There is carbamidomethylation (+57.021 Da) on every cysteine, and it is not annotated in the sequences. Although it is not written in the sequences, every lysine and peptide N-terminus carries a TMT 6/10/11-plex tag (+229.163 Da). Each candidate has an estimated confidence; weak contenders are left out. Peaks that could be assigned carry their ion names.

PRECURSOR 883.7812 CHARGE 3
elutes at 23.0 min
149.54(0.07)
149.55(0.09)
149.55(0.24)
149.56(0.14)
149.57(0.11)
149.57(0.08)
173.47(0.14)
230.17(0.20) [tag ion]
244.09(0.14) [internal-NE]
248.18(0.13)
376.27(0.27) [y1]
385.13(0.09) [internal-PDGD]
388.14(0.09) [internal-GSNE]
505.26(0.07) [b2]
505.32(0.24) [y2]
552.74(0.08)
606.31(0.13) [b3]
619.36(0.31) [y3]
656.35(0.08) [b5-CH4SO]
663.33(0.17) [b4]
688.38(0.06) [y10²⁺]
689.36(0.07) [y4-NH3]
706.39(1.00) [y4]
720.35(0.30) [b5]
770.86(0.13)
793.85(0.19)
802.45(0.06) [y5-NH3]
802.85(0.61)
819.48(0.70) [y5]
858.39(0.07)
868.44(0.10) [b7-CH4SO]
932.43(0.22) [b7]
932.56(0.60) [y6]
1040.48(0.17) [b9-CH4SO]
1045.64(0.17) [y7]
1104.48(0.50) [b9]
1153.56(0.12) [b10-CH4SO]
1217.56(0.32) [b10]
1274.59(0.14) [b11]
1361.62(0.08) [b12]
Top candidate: M(ox)QTGGPDGDLGSNEILLSNEK
Est. probability: 99%
PTMs: oxidation on M1
Molecular formula: C105[13C]8H187N27[15N]2O41S
Calculated monoisotopic mass: 2648.3369 Da
Mass error: -5.7 ppm
Share of listed intensity explained: 75%
Species: Chaetomium thermophilum
Measured neutral mass: 2648.322 Da

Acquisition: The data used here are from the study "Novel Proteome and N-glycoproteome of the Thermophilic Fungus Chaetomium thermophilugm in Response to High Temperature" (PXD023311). Source species: Thermochaetoides thermophila. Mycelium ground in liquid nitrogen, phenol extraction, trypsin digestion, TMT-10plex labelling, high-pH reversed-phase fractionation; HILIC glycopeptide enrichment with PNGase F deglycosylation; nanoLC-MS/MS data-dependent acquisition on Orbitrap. Experimental condition: strain: CGMCC 3.17990; material: mycelium; medium: CCM medium; time: 3 days growth; temperature: 30, 50 and 55 °C mixed in one TMT set; fraction: 6. Proteins were proteolysed with trypsin. Tandem mass spectra were obtained on Q Exactive Plus by means of HCD fragmentation.